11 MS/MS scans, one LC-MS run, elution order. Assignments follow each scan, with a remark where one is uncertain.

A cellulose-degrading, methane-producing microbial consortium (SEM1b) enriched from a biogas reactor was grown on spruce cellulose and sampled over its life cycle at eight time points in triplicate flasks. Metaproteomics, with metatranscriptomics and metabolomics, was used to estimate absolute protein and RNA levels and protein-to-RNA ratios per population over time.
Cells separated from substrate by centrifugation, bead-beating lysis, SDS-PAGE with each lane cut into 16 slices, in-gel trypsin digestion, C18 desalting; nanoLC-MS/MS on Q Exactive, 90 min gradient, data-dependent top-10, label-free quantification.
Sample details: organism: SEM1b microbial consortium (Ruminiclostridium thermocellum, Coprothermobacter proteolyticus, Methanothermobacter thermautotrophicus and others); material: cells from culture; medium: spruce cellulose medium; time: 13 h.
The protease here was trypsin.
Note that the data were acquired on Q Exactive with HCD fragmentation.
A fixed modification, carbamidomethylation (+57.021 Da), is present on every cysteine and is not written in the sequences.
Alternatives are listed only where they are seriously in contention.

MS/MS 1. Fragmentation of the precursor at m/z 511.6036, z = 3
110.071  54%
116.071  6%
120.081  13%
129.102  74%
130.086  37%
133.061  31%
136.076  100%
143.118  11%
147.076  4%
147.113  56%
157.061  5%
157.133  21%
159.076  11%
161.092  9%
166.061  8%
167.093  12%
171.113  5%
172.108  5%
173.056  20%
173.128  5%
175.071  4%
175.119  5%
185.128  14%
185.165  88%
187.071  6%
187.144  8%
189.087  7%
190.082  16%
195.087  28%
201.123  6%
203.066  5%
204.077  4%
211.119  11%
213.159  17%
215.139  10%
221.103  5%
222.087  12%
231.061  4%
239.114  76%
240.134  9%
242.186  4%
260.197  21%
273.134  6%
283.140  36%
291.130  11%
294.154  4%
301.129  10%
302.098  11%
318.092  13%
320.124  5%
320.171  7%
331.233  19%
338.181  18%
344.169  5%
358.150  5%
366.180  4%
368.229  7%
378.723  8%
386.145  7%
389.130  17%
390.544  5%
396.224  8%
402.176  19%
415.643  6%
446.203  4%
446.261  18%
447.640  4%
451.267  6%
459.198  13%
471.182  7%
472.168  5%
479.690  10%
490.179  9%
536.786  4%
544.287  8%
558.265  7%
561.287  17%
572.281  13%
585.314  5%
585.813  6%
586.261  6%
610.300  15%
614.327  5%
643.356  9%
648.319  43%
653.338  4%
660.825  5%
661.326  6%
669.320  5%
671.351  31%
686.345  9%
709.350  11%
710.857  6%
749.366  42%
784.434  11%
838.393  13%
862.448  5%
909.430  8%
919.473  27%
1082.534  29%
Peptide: no confident match

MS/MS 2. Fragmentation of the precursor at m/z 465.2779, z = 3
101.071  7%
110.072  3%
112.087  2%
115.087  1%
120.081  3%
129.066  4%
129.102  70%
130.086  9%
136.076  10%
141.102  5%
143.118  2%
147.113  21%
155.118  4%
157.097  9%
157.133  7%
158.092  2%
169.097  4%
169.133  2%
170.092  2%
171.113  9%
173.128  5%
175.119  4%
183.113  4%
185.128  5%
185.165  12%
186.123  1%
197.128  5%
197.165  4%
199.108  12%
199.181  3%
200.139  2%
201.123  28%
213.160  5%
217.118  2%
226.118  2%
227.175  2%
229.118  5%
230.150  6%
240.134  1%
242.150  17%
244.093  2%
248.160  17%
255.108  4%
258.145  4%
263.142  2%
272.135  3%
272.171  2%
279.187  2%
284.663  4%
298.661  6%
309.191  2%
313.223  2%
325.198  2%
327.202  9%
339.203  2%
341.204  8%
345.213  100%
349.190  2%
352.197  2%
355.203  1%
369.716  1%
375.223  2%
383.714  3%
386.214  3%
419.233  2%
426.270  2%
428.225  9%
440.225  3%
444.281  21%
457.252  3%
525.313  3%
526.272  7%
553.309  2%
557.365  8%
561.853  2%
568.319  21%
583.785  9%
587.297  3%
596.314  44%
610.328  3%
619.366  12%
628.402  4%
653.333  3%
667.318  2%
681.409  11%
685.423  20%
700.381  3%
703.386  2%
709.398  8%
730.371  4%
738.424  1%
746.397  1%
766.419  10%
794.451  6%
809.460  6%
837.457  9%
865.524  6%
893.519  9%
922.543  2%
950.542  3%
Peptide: GVDRPAIGAIVPTK (99%)
Bond coverage: 12 of 13; Protein match: Phosphate acyltransferase (plsX, A3DDZ2); Species: Acetivibrio thermocellus
What each peak is: y3 at 345.213, a2 at 129.102, b6 at 596.314, y1 at 147.113, y4 at 444.281, a6 at 568.319, y7 at 685.423, internal AIG at 242.150, y2 at 248.160, internal IV-CO at 185.165, y12^2+ at 619.366, internal PT at 199.108, b8 at 766.419, y1-NH3 at 130.086, b9 at 837.457, b2 at 157.097, b4 at 428.225, y3-H2O at 327.202, internal IG at 171.113, b7 at 709.398, y5 at 557.365, internal GA-CO at 101.071, internal AI-CO at 157.133, a9 at 809.460, b6^2+ at 298.661, y2-H2O at 230.150, internal VP at 197.128, internal PA-CO at 141.102, internal IV at 213.160, internal AI at 185.128, internal GA at 129.066, internal PA at 169.097, y6 at 628.402, internal DRPA at 440.225, b10 at 950.542, b11^2+ at 525.313, b8^2+ at 383.714, internal DR at 272.135, b5^2+ at 263.142, internal PAIG at 339.203, y11^2+ at 561.853, internal VP-CO at 169.133, y4-H2O at 426.270, b9^2+ at 419.233, imm. R-NH3 at 112.087, internal RPA at 325.198, a10 at 922.543, internal IG-CO at 143.118, y5^2+ at 279.187, b7^2+ at 355.203, a8 at 738.424

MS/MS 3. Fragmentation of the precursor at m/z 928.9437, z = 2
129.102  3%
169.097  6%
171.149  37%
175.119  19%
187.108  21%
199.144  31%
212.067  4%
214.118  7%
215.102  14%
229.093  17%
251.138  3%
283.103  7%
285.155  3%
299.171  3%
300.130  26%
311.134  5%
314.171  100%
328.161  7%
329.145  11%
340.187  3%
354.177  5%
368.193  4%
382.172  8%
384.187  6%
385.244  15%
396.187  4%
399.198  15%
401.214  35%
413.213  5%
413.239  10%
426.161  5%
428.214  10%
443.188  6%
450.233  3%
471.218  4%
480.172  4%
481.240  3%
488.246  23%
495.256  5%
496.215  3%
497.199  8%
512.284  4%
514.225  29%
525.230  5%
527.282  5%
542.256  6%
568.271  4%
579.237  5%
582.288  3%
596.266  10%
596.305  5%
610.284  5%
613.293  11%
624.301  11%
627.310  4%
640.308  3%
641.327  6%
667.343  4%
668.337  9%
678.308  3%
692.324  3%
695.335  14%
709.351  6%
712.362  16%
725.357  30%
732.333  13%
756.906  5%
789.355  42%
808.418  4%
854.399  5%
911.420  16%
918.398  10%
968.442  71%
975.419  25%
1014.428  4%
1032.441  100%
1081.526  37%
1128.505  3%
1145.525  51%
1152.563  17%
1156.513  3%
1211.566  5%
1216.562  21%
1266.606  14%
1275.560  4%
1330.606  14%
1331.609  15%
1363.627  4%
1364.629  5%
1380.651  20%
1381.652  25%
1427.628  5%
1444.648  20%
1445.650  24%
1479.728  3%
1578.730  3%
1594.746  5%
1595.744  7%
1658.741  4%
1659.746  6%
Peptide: VVDVNNALGGEGPM[+15.9949]SPER (99%)
Bond coverage: 14 of 17; Protein match: Probable butyrate kinase (buk, B5Y8N2); Species: Coprothermobacter proteolyticus
What each peak is: y10 at 1032.441, b3 at 314.171, y10-CH4SO at 968.442, y11 at 1145.525, y7 at 789.355, y11-CH4SO at 1081.526, a2 at 171.149, y3 at 401.214, b2 at 199.144, y7-CH4SO at 725.357, internal NNA at 300.130, y9 at 975.419, y14-CH4SO 13C at 1381.652, y14 13C at 1445.650, y4 at 488.246, internal VD-CO at 187.108, y12 at 1216.562, y14-CH4SO at 1380.651, y14 at 1444.648, y1 at 175.119, y12-CH4SO at 1152.563, internal NN at 229.093, y9-CH4SO at 911.420, b7 at 712.362, y13 13C at 1331.609, a4 at 385.244, internal VNNA at 399.198, y13-CH4SO at 1266.606, y13 at 1330.606, b7-NH3 at 695.335, internal VD at 215.102, y6 at 732.333, b6-NH3 at 624.301, internal DVN at 329.145, b4 at 413.239, internal VDVN at 428.214, y8 at 918.398, y6-CH4SO at 668.337, internal VNN at 328.161, internal VN at 214.118, y16-CH4SO 13C at 1595.744, b6 at 641.327, y3-NH3 at 384.187, y16 13C at 1659.746, internal DVNN at 443.188, internal NNAL at 413.213, b5 at 527.282, y16-CH4SO at 1594.746, y14-NH3 at 1427.628, y8-CH4SO at 854.399, y10-H2O at 1014.428, b8-NH3 at 808.418, y4-NH3 at 471.218, y16 at 1658.741, internal NAL at 299.171, y11-NH3 at 1128.505

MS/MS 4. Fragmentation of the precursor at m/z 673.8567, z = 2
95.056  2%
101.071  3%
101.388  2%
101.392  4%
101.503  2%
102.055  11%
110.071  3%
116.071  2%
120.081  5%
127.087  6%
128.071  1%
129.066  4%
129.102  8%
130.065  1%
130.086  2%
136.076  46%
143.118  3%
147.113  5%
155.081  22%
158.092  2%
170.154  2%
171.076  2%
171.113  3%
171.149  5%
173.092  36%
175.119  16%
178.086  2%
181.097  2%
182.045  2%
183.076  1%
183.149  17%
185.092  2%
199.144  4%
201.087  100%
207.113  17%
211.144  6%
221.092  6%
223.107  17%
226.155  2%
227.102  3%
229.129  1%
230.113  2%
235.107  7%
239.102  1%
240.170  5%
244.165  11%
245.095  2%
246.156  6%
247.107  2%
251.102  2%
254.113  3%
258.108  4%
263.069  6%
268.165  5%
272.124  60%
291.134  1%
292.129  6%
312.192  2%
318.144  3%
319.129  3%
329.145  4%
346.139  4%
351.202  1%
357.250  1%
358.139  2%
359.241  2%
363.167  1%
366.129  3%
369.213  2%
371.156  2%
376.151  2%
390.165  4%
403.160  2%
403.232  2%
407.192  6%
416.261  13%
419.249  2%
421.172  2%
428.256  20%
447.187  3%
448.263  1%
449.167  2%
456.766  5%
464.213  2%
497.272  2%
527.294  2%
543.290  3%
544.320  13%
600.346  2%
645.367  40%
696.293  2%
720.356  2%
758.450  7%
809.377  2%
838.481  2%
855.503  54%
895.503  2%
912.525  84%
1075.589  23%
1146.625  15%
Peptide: unknown

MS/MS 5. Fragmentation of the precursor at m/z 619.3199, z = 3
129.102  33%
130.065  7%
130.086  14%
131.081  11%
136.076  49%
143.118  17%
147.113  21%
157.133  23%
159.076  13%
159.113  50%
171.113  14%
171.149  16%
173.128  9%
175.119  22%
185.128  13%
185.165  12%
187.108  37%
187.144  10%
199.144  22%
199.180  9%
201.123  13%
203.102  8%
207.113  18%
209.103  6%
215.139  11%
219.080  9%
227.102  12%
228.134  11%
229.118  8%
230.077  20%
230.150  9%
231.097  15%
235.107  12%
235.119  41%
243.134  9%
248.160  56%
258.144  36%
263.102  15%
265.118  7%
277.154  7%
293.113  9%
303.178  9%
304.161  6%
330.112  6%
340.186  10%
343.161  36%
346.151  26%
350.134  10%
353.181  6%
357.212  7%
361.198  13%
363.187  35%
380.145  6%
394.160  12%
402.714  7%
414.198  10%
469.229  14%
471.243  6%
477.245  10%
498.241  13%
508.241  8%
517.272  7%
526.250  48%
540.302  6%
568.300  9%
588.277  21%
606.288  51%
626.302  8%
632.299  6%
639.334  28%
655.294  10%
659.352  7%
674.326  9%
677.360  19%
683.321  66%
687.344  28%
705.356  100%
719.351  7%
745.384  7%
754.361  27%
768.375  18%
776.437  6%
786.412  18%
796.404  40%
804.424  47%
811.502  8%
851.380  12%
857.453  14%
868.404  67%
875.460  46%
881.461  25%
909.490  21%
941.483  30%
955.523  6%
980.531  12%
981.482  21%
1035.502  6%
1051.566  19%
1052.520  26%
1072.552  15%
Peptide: HPEIDIVAINDLYDTK (99%)
Bond coverage: 12 of 15; Protein match: Glyceraldehyde-3-phosphate dehydrogenase (gapA, F4LQV2); Species: Tepidanaerobacter acetatoxydans
What each peak is: b6 at 705.356, y7 at 868.404, y2 at 248.160, imm. Y at 136.076, y4 at 526.250, b7 at 804.424, b8 at 875.460, b2 at 235.119, internal IND at 343.161, y3 at 363.187, y1-H2O at 129.102, b6-H2O at 687.344, y5 at 639.334, y6 at 754.361, y9 at 1052.520, b3-H2O at 346.151, internal AI-CO at 157.133, y1 at 147.113, y8 at 981.482, internal ND at 230.077, a6 at 677.360, b7-H2O at 786.412, internal VA-CO at 143.118, b8-H2O at 857.453, y1-NH3 at 130.086, internal VA at 171.113, internal ID-CO at 201.123, internal AI at 185.128, internal PE at 227.102, y7-NH3 at 851.380, internal EI-CO at 215.139, internal IN at 228.134, b4 at 477.245, internal AIND at 414.198, internal PEI at 340.186, internal EI at 243.134, y2-H2O at 230.150, internal PEIDI at 568.300, internal ID at 229.118, y4-H2O at 508.241, internal LY at 277.154, b7^2+ at 402.714, internal EIDI at 471.243, internal YDT at 380.145, y9-NH3 at 1035.502, b6^2+ at 353.181

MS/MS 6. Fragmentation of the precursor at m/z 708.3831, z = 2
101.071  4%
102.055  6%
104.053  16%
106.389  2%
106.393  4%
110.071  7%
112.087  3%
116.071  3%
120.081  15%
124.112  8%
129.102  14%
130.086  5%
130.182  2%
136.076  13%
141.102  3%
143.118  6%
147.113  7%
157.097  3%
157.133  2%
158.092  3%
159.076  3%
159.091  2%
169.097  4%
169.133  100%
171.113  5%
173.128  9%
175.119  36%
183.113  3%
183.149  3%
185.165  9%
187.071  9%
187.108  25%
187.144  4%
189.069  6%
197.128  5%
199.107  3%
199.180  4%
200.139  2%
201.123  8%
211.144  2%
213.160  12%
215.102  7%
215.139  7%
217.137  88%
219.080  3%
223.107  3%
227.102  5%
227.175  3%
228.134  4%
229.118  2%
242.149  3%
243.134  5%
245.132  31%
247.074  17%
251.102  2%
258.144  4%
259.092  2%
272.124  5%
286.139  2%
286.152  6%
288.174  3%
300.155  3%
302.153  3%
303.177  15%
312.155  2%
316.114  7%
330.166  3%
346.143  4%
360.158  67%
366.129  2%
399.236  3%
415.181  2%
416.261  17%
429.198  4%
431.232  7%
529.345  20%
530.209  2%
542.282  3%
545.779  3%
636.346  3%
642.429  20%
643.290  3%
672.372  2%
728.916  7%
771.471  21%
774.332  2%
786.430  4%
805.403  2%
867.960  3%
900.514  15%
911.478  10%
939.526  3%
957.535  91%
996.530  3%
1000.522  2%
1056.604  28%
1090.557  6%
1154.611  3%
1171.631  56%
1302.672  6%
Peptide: LMDVGEEILLQR (99%)
Bond coverage: 11 of 11; Protein match: Proline dipeptidase (COPRO5265_0773, B5Y8M3); Species: Coprothermobacter proteolyticus
What each peak is: y8 at 957.535, a2 at 217.137, b3 at 360.158, y10 at 1171.631, y1 at 175.119, b2 at 245.132, y9 at 1056.604, internal DV-CO at 187.108, y6 at 771.471, y5 at 642.429, y4 at 529.345, internal MD at 247.074, y3 at 416.261, imm. M at 104.053, y7 at 900.514, y2 at 303.177, internal VG-CO at 129.102, internal GE at 187.071, internal DV at 215.102, internal GEE at 316.114, internal EI-CO at 215.139, imm. E at 102.055, y11 at 1302.672, y2-NH3 at 286.152, internal DVG at 272.124, internal EI at 243.134, internal IL-CO at 199.180, internal MDV at 346.143, imm. Q at 101.071, internal GEEI at 429.198, internal LQ at 242.149, y10-NH3 at 1154.611, internal IL at 227.175, y3-NH3 at 399.236, y1-NH3 at 158.092, y8-H2O at 939.526, internal MD-CO at 219.080, internal VG at 157.097, internal GE-CO at 159.076, imm. R-NH3 at 112.087, internal EE at 259.092, internal VGEE at 415.181, internal VGE at 286.139, b7 at 774.332

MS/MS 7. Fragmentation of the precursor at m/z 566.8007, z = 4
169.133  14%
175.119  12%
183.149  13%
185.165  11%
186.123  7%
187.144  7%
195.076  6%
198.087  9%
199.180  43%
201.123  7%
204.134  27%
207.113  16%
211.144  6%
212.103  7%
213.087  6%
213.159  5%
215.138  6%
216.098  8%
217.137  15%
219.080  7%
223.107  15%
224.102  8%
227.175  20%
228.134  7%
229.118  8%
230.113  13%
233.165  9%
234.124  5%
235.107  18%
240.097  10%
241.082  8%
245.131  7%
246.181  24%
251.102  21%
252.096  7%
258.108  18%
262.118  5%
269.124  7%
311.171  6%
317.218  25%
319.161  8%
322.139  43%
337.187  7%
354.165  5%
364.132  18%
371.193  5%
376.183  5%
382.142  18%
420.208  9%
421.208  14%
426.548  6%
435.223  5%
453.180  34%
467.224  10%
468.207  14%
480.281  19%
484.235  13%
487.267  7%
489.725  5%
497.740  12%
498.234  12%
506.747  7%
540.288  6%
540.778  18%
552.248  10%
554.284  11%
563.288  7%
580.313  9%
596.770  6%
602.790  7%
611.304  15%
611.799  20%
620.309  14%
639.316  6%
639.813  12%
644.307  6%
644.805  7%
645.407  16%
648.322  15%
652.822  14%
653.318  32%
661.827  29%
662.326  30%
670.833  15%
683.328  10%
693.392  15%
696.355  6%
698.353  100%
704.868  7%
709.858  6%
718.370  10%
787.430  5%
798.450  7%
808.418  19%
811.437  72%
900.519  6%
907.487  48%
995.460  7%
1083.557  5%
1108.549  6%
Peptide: QELDKHNFINTLIMSYAVK (99%)
Bond coverage: 11 of 18; Protein match: Delta-aminolevulinic acid dehydratase (Cthe_2529, A3DIF2); Species: Acetivibrio thermocellus
What each peak is: y6 at 698.353, y7 at 811.437, y8-NH3 at 907.487, internal SYA at 322.139, internal LI-CO at 199.180, internal MSYA at 453.180, b11-NH3^2+ at 662.326, b11-H2O^2+ at 661.827, y3 at 317.218, y2 at 246.181, internal SY at 251.102, b10-NH3^2+ at 611.799, internal LI at 227.175, y4 at 480.281, internal MSY at 382.142, internal YA at 235.107, internal MSY-H2O at 364.132, b2 at 258.108, internal YA-CO at 207.113, internal SY-CO at 223.107, internal IM-CO at 217.137, b11^2+ at 670.833, b10-H2O^2+ at 611.304, internal SYAV at 421.208, b4-H2O at 468.207, b10^2+ at 620.309, a2 at 230.113, b8-H2O^2+ at 497.740, b8-NH3^2+ at 498.234, b9-H2O^2+ at 554.284, b2-H2O at 240.097, b12-H2O^2+ at 718.370, internal NT-H2O at 198.087, internal LD at 229.118, internal NT at 216.098, b2-NH3 at 241.082, internal TL-CO at 187.144, internal IN at 228.134, b8-NH3 at 995.460, internal LD-CO at 201.123, internal IM at 245.131, b9^2+ at 563.288, b8^2+ at 506.747, internal MS at 219.080, b9-NH3 at 1108.549, internal TL at 215.138, b3 at 371.193, internal NF at 262.118, b3-NH3 at 354.165, internal NF-CO at 234.124

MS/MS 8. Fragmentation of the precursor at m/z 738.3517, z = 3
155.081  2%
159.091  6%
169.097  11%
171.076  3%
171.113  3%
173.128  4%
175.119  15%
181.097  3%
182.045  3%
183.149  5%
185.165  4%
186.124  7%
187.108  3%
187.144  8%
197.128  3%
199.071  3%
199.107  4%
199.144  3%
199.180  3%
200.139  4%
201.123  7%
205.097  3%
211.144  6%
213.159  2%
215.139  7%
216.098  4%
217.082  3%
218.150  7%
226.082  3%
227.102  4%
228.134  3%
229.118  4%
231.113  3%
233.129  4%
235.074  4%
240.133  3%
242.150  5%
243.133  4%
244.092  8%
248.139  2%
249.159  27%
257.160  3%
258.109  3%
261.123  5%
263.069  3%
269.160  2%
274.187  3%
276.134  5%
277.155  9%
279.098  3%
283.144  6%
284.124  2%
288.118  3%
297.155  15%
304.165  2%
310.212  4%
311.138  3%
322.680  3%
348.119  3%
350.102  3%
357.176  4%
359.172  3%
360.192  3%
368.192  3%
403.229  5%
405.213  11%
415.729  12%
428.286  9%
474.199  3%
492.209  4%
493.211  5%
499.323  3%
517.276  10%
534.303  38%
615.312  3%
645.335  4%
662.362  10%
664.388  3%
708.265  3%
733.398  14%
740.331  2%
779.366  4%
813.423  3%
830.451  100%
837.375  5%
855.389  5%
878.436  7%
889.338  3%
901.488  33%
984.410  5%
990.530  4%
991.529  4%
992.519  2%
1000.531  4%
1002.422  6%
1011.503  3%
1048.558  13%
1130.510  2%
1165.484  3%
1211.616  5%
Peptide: YIQFTDSM[+15.9949]YFAPAQPYVR (99%)
Bond coverage: 12 of 17; Protein match: Methyl-coenzyme M reductase I subunit gamma (mcrG, O27233); Species: Methanothermobacter thermautotrophicus
What each peak is: y7 at 830.451, y4 at 534.303, y8 at 901.488, a2 at 249.159, y1 at 175.119, internal PAQ at 297.155, y6 at 733.398, y9 at 1048.558, y7^2+ at 415.729, internal AP at 169.097, b3 at 405.213, y5 at 662.362, y4-NH3 at 517.276, b2 at 277.155, b8 at 1002.422, internal YF-CO at 283.144, internal QF at 276.134, b8-H2O at 984.410, b7-H2O at 837.375, b7 at 855.389, internal IQ at 242.150, internal PY at 261.123, y10 at 1211.616, internal QFTD at 492.209, internal SM[+15.9949] at 235.074, internal PY-CO at 233.129, y5-NH3 at 645.335, internal DSM[+15.9949] at 350.102, b9 at 1165.484, y2 at 274.187, y2-NH3 at 257.160, internal YF at 311.138, internal APA at 240.133, internal PYV at 360.192, internal TD at 217.082, internal APAQ at 368.192, y7-NH3 at 813.423, internal TD-H2O at 199.071, internal QF-CO at 248.139

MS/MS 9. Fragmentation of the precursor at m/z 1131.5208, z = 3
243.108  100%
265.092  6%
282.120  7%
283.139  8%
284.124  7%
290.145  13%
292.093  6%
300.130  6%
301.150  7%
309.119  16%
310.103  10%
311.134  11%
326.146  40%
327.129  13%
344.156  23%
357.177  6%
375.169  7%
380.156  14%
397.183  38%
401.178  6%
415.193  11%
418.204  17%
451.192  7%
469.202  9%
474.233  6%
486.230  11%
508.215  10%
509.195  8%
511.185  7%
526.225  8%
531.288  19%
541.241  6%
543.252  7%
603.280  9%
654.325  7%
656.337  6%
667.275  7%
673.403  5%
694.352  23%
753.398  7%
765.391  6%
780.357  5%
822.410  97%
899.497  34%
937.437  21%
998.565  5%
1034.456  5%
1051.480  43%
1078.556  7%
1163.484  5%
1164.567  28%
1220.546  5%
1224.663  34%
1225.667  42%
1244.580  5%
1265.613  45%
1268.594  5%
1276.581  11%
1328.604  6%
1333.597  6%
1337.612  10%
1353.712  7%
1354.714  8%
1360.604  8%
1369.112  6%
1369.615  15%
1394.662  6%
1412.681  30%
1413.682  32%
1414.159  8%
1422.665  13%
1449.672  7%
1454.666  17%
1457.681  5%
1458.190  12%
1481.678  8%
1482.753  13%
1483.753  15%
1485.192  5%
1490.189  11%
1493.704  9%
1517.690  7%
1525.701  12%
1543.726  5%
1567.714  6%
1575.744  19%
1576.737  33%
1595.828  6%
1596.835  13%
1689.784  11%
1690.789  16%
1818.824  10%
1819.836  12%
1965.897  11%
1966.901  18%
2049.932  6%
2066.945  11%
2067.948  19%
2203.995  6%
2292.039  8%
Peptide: no peptide assigned

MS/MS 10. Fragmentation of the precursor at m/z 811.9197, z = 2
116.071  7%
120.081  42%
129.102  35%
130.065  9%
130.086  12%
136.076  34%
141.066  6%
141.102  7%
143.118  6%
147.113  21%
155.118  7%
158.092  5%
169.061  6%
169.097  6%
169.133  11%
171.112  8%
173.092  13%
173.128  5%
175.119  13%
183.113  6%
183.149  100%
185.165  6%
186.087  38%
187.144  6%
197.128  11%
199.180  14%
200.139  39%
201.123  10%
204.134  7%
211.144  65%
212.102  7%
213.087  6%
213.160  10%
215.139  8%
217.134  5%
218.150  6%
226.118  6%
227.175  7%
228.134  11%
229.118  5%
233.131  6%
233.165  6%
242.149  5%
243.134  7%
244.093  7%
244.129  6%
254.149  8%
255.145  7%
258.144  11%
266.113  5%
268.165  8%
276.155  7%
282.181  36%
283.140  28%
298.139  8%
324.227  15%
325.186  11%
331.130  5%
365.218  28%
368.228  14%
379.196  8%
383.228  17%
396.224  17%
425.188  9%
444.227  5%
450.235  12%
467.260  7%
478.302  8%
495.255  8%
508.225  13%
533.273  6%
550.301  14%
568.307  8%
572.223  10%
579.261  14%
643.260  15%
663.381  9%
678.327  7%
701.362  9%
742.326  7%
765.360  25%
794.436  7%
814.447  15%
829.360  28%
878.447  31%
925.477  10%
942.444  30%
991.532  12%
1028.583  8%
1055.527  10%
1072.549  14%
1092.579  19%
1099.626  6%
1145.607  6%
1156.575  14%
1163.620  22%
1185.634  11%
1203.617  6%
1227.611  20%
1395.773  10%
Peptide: ANPIATILSVAM[+15.9949]MM[+15.9949]K (50%); else ANPIATILSVAM[+15.9949]M[+15.9949]MK (45%)
Positional isomers that this scan does not fully resolve.
Protein match: 3-isopropylmalate dehydrogenase (leuB, A3DHI2); Species: Acetivibrio thermocellus
What each peak is, taking the likeliest candidate: b2 at 186.087, internal PIA at 282.181, y1-H2O at 129.102, y8-CH4SO at 878.447, y8 at 942.444, y7 at 829.360, b3 at 283.140, y7-CH4SO at 765.360, y11-CH4SO at 1163.620, y1 at 147.113, y11 at 1227.611, y10-CH4SO at 1092.579, internal PIAT at 383.228, b4 at 396.224, y5 at 643.260, y5-CH4SO at 579.261, y10 at 1156.575, a4 at 368.228, b6-H2O at 550.301, y4-CH4SO at 508.225, y1-NH3 at 130.086, y9-CH4SO at 991.532, b5-NH3 at 450.235, internal SVA at 258.144, internal NPI at 325.186, y9 at 1055.527, y4 at 572.223, b7-H2O at 663.381, y3 at 425.188, b6 at 568.307, b4-NH3 at 379.196, a3 at 255.145, y6-CH4SO at 678.327, b5 at 467.260, y6 at 742.326, b2-NH3 at 169.061, b3-NH3 at 266.113, a2 at 158.092

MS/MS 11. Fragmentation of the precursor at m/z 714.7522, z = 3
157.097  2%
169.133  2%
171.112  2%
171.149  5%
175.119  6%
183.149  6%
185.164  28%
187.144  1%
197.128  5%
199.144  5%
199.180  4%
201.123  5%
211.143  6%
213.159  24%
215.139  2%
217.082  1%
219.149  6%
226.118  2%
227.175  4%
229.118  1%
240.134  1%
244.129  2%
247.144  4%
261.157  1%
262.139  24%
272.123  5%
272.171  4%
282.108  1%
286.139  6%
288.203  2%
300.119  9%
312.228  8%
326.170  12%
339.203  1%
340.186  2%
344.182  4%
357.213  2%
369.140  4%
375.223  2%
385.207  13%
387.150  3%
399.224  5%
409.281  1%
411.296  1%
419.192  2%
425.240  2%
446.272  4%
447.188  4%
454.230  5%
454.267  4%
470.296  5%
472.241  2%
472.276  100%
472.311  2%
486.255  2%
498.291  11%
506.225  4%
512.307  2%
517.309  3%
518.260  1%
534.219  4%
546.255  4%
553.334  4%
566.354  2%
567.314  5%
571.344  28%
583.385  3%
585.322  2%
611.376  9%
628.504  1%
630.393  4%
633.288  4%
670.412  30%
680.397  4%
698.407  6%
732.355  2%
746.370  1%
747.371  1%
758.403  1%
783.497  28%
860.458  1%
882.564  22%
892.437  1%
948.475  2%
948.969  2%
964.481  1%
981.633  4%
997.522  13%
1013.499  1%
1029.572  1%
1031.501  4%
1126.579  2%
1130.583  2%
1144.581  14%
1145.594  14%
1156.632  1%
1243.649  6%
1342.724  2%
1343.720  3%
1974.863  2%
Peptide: unassigned